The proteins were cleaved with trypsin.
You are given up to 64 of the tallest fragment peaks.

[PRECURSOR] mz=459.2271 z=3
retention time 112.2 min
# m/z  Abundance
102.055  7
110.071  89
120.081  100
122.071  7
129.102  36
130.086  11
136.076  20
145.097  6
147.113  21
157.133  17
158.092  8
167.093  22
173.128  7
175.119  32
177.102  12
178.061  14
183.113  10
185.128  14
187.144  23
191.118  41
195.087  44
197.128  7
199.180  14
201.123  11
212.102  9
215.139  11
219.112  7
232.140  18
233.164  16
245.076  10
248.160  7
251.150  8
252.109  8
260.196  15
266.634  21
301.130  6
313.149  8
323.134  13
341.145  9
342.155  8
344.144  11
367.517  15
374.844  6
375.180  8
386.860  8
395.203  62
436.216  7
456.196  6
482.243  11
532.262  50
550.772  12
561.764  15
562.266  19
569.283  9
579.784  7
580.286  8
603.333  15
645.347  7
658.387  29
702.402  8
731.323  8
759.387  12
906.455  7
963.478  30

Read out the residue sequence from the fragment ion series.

For precursor m/z 459.2271 and charge 3+: neutral mass 1374.659 Da.

The y-ion series, read from the C-terminus, with a start of 19.018 (water plus a proton):
y1 175.119: +156.101 = R
y2 232.140: +57.021 = G
y3 395.203: +163.063 = Y
y4 532.262: +137.059 = H
y5 645.347: +113.085 = L/I
y6 759.387: +114.040 = N
y7 906.455: +147.068 = F
y8 963.478: +57.023 = G
Difference between MH+ and the last y ion: 412.19 = a stretch that the mass alone does not identify

From the N-terminus, the b series, with one proton (1.007) as its origin:
b2 219.112: +218.105 = tentatively A + F, order unknown
b? 731.323: +512.211 = a stretch that the mass alone does not identify

b 219.112 plus y 963.478 differs from the neutral mass plus two protons by 194.08 = tentatively G + H, order unknown

Combined: <218.105><194.08>GFNLHYGR. These steps give only the mass of each gap. L stands for leucine or isoleucine, which have the same mass.

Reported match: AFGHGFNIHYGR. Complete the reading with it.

218.105: AF, 218.106 by calculation
194.08: GH, 194.080 by calculation
Peptide mass: 1374.658 Da (calculated).

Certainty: high
Peak assignments: {"y1+": 175.12, "y2+": 232.14, "y3+": 395.20, "y4+": 532.26, "y4++": 266.63, "y5+": 645.35, "y6+": 759.39, "y7+": 906.46, "y8+": 963.48, "y8++": 482.24, "y9++": 550.77, "y9+++": 367.52, "b2+": 219.11, "b7+": 731.32, "y1-NH3+": 158.09, "a2+": 191.12, "int. GH-CO": 167.09, "int. GH": 195.09, "int. IH": 251.15, "int. GHG": 252.11, "int. HY": 301.13, "int. FGH": 342.16, "int. HGFN": 456.20, "imm. H": 110.07, "imm. F": 120.08, "imm. Y": 136.08}